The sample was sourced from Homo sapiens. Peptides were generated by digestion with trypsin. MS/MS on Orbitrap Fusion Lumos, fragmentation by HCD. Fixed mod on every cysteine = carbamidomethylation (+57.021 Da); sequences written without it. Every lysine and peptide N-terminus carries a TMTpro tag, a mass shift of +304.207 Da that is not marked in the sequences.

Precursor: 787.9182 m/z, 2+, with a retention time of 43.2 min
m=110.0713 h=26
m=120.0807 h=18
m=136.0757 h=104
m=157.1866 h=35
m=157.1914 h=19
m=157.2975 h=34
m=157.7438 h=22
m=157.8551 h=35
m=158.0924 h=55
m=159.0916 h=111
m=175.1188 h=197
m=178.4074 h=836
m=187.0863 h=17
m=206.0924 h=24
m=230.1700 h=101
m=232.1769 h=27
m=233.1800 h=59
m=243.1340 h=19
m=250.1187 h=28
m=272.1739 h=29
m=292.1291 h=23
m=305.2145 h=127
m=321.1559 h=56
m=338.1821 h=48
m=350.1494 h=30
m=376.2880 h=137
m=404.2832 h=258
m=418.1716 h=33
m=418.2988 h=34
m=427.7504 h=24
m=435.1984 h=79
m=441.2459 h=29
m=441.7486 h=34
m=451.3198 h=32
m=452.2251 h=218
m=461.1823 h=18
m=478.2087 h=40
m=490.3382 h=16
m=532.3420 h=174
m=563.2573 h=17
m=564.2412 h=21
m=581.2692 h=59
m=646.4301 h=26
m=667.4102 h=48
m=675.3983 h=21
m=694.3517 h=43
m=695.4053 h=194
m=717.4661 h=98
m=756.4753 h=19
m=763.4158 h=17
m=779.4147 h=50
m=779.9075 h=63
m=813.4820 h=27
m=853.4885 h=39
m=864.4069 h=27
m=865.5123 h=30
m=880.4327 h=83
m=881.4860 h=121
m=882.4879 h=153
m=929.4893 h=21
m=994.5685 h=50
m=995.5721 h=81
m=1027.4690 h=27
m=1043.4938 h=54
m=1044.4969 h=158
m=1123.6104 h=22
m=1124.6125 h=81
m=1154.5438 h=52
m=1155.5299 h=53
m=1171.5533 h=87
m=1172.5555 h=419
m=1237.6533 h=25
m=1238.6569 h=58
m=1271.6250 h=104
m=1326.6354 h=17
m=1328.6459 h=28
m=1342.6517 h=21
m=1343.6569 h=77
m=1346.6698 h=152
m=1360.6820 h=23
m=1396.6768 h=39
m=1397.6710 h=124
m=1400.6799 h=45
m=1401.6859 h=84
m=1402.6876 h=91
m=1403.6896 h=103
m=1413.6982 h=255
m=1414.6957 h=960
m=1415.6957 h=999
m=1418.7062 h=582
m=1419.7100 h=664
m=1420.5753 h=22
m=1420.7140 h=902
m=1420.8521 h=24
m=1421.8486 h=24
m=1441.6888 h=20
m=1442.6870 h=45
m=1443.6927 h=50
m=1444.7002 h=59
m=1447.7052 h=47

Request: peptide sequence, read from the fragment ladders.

Neutral mass 1573.822 Da (precursor m/z 787.9182, 2+).

With water plus a proton (19.018) as the starting point, the y ladder from the C-terminus reads:
y1 175.1188: +156.1010 = R
y2 338.1821: +163.0633 = Y
y3 452.2251: +114.0430 = N
y4 581.2692: +129.0441 = E
y5 694.3517: +113.0825 = L/I
y6 880.4327: +186.0810 = W
y7 1043.4938: +163.0611 = Y
y8 1171.5533: +128.0595 = Q
MH+ minus the last y ion: 403.28 = V with the terminal +304.21

In the b series, reading runs from the N-terminus and begins at a proton (1.007):
b1 404.2832: +403.2759 = V with the terminal +304.21
b2 532.3420: +128.0588 = Q
b3 695.4053: +163.0633 = Y
b4 881.4860: +186.0807 = W
b5 994.5685: +113.0825 = L/I
b6 1123.6104: +129.0419 = E
b7 1237.6533: +114.0429 = N
MH+ minus water minus the last b ion: 319.17 = a gap that fits R + Y (order open)

Result: VQYWIENYR, 1573.821 Da (calculated). These steps cannot tell L from I.

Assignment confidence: 99%
Labelled peaks: 136.0757 [imm(Y)], 158.0924 [y1-NH3], 159.0916 [imm(W)], 175.1188 [y1], 305.2145 [intact tag], 321.1559 [y2-NH3], 338.1821 [y2], 376.2880 [a1], 404.2832 [b1], 435.1984 [y3-NH3], 452.2251 [y3], 478.2087 [internal-QYW], 532.3420 [b2], 563.2573 [y4-H2O], 564.2412 [y4-NH3], 581.2692 [y4], 667.4102 [a3], 694.3517 [y5], 695.4053 [b3], 853.4885 [a4], 880.4327 [y6], 881.4860 [b4], 994.5685 [b5], 1043.4938 [y7], 1123.6104 [b6], 1171.5533 [y8], 1237.6533 [b7]